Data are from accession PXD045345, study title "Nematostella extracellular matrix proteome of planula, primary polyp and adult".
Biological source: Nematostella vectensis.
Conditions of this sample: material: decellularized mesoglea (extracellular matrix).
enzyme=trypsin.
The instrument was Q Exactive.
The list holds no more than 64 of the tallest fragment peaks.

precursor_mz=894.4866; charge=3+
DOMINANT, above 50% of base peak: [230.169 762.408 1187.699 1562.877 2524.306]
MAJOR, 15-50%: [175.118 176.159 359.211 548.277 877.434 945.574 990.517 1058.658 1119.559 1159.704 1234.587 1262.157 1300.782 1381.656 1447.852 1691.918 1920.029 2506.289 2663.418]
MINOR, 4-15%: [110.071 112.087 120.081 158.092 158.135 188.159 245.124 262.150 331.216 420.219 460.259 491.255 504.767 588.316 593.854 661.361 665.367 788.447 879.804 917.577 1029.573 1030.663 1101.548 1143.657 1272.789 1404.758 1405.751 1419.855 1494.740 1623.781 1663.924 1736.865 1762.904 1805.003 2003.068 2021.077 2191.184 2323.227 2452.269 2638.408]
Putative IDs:
1. (tmt)-ETQK(tmt)LELFDELDTLGASASR	confident, 99%
Precursor mass error: +2.0 ppm
Fragment assignments:
immonium R-NH3: 112.087
immonium F: 120.081
y1-NH3+: 158.092
y1+: 175.118
cleaved tag: 230.169
y2-NH3+: 245.124
y2+: 262.150
a1+: 331.216
b1+: 359.211
y4+: 420.219
b2+: 460.259
y5+: 491.255
y6+: 548.277
b3+: 588.316
y7+: 661.361
y8+: 762.408
y9+: 877.434
a4+: 917.577
b4+: 945.574
y10+: 990.517
a5+: 1030.663
b5+: 1058.658
y11-H2O+: 1101.548
y11+: 1119.559
a6+: 1159.704
b6+: 1187.699
y12+: 1234.587
a7+: 1272.789
b7+: 1300.782
y13+: 1381.656
a8+: 1419.855
b8+: 1447.852
y14+: 1494.740
b9+: 1562.877
y15+: 1623.781
a10+: 1663.924
b10+: 1691.918
y16+: 1736.865
b11+: 1805.003
b12+: 1920.029
b13-H2O+: 2003.068
b13+: 2021.077
b15+: 2191.184
y19+: 2323.227